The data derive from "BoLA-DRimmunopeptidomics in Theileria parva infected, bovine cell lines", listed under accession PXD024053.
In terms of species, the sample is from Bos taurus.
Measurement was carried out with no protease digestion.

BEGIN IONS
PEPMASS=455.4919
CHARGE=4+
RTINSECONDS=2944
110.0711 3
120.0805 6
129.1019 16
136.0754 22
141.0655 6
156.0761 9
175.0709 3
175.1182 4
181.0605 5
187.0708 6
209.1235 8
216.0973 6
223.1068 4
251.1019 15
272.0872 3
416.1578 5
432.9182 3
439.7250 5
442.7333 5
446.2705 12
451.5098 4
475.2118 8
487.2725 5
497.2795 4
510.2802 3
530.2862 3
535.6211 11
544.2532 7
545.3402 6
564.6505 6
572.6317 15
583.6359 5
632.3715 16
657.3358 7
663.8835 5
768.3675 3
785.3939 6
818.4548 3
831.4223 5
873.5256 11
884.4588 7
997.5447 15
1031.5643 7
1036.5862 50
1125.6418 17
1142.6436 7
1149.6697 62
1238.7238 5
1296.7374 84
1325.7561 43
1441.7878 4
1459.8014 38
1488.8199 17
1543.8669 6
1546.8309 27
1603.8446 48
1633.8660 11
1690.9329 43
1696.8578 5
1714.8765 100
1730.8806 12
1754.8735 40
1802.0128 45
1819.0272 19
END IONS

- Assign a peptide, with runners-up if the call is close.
  SQDYSLKIVQLKMEH
Chance of being right: 99%

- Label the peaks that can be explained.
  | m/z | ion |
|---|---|
| 156.0761 | y1 |
| 416.1578 | y3 |
| 544.2532 | y4 |
| 657.3358 | y5 |
| 785.3939 | y6 |
| 884.4588 | y7 |
| 442.7333 | y7²⁺ |
| 997.5447 | y8 |
| 1125.6418 | y9 |
| 1238.7238 | y10 |
| 1325.7561 | y11 |
| 1488.8199 | y12 |
| 1603.8446 | y13 |
| 216.0973 | b2 |
| 768.3675 | y6-NH3 |
| 1714.8765 | y14-NH3 |
| 110.0711 | H immonium |
| 136.0754 | Y immonium |
Likely interfering peptide: ADSSYFLYSKLRVDR (4+), giving y1 175.1182, b2 187.0708, y7 873.5256, y8 1036.5862, y9 1149.6697, y10 1296.7374, y11 1459.8014, y12 1546.8309, y13 1633.8660